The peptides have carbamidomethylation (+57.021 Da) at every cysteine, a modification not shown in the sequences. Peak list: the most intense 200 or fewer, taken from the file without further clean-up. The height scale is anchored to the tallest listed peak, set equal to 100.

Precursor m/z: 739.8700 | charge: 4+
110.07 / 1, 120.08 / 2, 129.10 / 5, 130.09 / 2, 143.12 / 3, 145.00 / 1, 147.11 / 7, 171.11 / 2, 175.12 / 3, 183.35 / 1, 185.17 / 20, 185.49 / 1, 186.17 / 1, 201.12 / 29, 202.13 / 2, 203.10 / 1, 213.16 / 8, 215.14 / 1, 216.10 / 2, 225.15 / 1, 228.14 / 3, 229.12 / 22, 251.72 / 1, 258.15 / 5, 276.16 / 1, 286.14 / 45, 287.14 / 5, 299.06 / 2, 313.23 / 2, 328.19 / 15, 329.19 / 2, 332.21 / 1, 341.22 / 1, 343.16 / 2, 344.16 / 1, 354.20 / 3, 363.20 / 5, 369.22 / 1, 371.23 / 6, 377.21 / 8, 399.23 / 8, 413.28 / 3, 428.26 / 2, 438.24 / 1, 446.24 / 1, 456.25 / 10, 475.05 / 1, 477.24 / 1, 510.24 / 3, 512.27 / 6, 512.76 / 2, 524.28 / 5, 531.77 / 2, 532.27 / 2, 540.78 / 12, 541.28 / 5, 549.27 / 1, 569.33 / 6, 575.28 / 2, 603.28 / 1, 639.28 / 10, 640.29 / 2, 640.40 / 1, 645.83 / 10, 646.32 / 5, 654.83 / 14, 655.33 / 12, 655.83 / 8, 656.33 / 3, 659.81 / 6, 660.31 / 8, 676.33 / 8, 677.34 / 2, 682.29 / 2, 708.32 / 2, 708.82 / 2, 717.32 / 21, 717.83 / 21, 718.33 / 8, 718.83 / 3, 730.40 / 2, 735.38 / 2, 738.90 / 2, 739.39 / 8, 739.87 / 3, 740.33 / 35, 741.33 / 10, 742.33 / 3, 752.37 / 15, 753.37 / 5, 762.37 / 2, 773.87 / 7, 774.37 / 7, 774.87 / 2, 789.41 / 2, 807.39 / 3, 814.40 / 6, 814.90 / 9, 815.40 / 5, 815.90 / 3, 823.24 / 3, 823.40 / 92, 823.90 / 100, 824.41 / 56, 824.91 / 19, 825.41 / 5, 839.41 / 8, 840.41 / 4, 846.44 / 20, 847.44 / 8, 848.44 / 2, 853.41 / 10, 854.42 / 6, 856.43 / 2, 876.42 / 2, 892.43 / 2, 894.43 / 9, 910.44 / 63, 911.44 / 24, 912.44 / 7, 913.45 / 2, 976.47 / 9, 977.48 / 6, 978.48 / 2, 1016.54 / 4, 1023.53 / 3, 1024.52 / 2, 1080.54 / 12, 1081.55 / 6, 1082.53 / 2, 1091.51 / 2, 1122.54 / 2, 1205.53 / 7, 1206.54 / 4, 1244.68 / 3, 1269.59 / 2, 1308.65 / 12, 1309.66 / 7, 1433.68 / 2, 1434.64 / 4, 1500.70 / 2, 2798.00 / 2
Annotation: 147.11 (y1+ +K); 276.16 (y2+ +E); 377.21 (y3+ +T); 524.28 (y4+ +F); 752.37 (y6+ +PM); 839.41 (y7+ +S); 976.47 (y8+ +H); 1205.53 (y10+ +ND); 603.28 (y10++); 659.81 (y11++ +I); 717.32 (y12++ +D); 773.87 (y13++ +I); 823.40 (y14++ +V); 549.27 (y14+++); 129.10 (y1-H2O+); 130.09 (y1-NH3+); 258.15 (y2-H2O+); 708.32 (y12-H2O++); 708.82 (y12-NH3++); 814.40 (y14-H2O++); 814.90 (y14-NH3++); 735.38 (prec-H2O++++); 328.19 (int(VID)); 343.16 (int(DIN)); 456.25 (int(IDIN)); 110.07 (imm. H); 120.08 (imm. F); 329.19 (int(VID) M+1); 660.31 (y11++ M+1); 717.83 (y12++ M+1); 718.33 (y12++ M+2); 718.83 (y12++ M+3); 753.37 (y6+ M+1); 774.37 (y13++ M+1); 774.87 (y13++ M+2); 815.40 (y14-NH3++ M+1); 815.90 (y14-NH3++ M+2); 823.90 (y14++ M+1); 824.41 (y14++ M+2); 824.91 (y14++ M+3); 840.41 (y7+ M+1); 977.48 (y8+ M+1); 978.48 (y8+ M+2); 1206.54 (y10+ M+1)
Peptide call: NPLEIFQAELRVIDINDHSPMFTEK
Assignment confidence: 90%
Modified residues: none | Monoisotopic mass: 2955.4800 Da | Precursor mass error: -9.8 ppm | Backbone bonds with an ion: 12 of 24 | From protein: Protocadherin beta-16 (PCDHB16, Q9NRJ7) | Residues: 112-136 | Species: Homo sapiens | Measured neutral mass: 2955.451 Da

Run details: Origin (species): Homo sapiens. Precursor fragmentation: HCD.